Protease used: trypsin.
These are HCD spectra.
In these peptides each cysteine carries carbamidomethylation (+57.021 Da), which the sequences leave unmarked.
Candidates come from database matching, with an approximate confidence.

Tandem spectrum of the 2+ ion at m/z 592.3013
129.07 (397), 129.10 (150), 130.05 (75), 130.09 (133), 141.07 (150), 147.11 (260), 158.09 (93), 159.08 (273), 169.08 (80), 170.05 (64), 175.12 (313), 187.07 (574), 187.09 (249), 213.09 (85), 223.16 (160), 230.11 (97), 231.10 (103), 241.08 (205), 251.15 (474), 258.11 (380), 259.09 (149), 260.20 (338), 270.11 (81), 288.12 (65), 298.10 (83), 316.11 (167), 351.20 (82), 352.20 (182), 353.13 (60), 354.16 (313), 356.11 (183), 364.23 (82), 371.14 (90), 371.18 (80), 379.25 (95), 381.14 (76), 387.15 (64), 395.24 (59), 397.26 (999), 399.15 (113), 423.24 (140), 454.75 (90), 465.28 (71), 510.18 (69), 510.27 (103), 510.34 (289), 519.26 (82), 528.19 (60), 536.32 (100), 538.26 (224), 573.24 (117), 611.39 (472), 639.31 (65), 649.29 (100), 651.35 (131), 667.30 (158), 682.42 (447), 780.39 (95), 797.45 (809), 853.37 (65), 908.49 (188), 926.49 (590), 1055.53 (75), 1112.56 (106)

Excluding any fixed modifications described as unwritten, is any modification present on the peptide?
Yes. On the peptide: deamidation on Q4.

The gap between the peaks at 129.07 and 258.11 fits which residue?
Gap 129.04: glutamate (E), residue mass 129.04.

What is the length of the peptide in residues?
Peptide length = 11 residues.

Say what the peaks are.
147.11 = y1+, 260.20 = y2+, 397.26 = y3+, 510.34 = y4+, 611.39 = y5+, 682.42 = y6+, 797.45 = y7+, 926.49 = y8+, 1055.53 = y9+, 1112.56 = y10+, 129.07 = b2+, 258.11 = b3+, 387.15 = b4+, 129.10 = y1-H2O+, 130.09 = y1-NH3+, 379.25 = y3-H2O+, 908.49 = y8-H2O+, 454.75 = y8-H2O++, 519.26 = y9-H2O++, 230.11 = a3+, 159.08 = GE-CO internal, 187.07 = GE internal, 223.16 = IH-CO internal, 231.10 = EQ[Deamidated]-CO internal, 241.08 = EQ[Deamidated]-H2O internal, 251.15 = IH internal, 259.09 = EQ[Deamidated] internal, 270.11 = DAT-H2O internal, 288.12 = DAT internal, 298.10 = GEQ[Deamidated]-H2O internal, 316.11 = GEQ[Deamidated] internal, 352.20 = TIH internal, 364.23 = IHL internal, 423.24 = ATIH internal, 465.28 = TIHL internal

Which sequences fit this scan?
AGEQ[Deamidated]DATIHLK, 99%

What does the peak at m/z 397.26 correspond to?
m/z 397.26, ion y3+, the last 3 residues (HLK), charge 1+.

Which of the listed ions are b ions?
b2, b3 and b4.

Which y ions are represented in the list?
y1, y2, y3, y4, y5, y6, y7, y8, y9 and y10.